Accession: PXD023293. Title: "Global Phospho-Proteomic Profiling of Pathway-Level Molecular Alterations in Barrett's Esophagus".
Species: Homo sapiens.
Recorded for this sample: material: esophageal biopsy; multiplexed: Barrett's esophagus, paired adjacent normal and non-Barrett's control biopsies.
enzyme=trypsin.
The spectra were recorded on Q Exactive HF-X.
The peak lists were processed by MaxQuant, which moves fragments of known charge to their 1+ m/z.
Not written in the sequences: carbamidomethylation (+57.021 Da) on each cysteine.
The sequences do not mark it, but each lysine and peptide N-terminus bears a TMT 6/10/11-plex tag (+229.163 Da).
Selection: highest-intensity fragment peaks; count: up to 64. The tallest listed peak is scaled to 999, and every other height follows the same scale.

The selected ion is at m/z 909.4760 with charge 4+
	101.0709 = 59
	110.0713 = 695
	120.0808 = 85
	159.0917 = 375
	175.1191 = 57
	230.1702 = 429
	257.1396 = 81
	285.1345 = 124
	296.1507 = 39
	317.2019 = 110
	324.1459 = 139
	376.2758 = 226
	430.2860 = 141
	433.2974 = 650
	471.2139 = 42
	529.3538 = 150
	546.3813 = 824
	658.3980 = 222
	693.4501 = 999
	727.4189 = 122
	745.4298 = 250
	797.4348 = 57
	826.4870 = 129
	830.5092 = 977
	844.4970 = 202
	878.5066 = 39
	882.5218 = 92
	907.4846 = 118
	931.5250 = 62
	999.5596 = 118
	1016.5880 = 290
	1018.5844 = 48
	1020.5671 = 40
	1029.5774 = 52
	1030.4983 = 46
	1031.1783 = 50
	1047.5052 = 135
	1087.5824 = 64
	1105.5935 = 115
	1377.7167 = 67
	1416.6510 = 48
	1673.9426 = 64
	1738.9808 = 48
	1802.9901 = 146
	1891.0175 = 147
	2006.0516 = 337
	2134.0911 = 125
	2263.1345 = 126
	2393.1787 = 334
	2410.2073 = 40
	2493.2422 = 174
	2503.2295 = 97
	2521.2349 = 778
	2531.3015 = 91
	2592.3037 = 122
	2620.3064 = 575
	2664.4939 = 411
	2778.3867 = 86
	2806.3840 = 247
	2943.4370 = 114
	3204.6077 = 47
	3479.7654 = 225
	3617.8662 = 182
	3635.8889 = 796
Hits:
#1 SLVESVSSSPNKESN(deam)EEEQVWHFLGK, likely, 75%
#2 SLVESVSSSPN(deam)KESNEEEQVWHFLGK, unlikely, 10%
Protein: Inorganic pyrophosphatase 2, mitochondrial (PPA2, Q9H2U2)
Taxon: Homo sapiens
Observed mass: 3633.875 Da
Annotation (first sequence):
376.2758 y1
433.2974 y2
546.3813 y3
693.4501 y4
830.5092 y5
1016.5880 y6
317.2019 b1
430.2860 b2
529.3538 b3
658.3980 b4
745.4298 b5
844.4970 b6
931.5250 b7
1105.5935 b9
1673.9426 b12
1802.9901 b13
2134.0911 b16
2263.1345 b17
999.5596 y6-NH3
727.4189 b5-H2O
826.4870 b6-H2O
1087.5824 b9-H2O
2503.2295 b19-NH3
257.1396 internal HF-CO
285.1345 internal HF
296.1507 internal WH-CO
324.1459 internal WH
471.2139 internal WHF
101.0709 immonium Q
110.0713 immonium H
120.0808 immonium F
159.0917 immonium W
230.1702 cleaved tag